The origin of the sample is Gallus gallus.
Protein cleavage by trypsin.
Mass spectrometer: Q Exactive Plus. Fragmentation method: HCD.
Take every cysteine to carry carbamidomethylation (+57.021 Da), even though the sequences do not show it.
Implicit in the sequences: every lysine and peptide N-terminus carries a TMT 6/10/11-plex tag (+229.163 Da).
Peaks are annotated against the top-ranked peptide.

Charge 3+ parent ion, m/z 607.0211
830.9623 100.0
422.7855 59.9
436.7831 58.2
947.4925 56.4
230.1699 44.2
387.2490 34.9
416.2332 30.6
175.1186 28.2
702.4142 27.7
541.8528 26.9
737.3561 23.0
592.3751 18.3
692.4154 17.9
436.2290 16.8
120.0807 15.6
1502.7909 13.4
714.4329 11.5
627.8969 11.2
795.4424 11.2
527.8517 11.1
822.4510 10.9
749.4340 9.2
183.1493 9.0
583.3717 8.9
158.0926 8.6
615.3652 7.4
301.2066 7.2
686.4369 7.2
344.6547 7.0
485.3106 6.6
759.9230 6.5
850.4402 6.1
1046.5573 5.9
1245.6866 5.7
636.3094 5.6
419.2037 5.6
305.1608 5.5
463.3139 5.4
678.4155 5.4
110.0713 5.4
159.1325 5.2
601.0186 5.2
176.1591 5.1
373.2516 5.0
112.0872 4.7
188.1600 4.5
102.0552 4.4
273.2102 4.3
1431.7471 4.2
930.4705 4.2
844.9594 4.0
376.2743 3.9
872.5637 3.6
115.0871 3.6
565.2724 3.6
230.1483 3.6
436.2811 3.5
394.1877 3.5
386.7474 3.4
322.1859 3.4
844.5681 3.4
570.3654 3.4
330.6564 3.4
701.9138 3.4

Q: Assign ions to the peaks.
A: imm E at 102.0552 | imm R-NH3 at 112.0872 | imm F at 120.0807 | y1-NH3 at 158.0926 | y1 at 175.1186 | tag ion at 230.1699 | a1 at 273.2102 | b1 at 301.2066 | y2-NH3 at 305.1608 | y2 at 322.1859 | b3^2 at 387.2490 | b2 at 416.2332 | y3-NH3 at 419.2037 | y3 at 436.2290 | b4^2 at 436.7831 | b5^2 at 485.3106 | b6^2 at 541.8528 | y4 at 565.2724 | b7-H2O^2 at 583.3717 | b7^2 at 592.3751 | precursor-H2O^3 at 601.0186 | b8^2 at 627.8969 | y5 at 636.3094 | b9^2 at 692.4154 | y10^2 at 702.4142 | y6 at 737.3561 | b10^2 at 749.4340 | y11^2 at 759.9230 | a4 at 844.5681 | y7 at 850.4402 | b4 at 872.5637 | y8-NH3 at 930.4705 | y8 at 947.4925 | y9 at 1046.5573

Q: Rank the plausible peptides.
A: ADKVPITAENFR
ID confidence: very strong, 99%

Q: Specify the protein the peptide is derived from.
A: Peptidyl-prolyl cis-trans isomerase (D0EKR3), residues 26 to 37.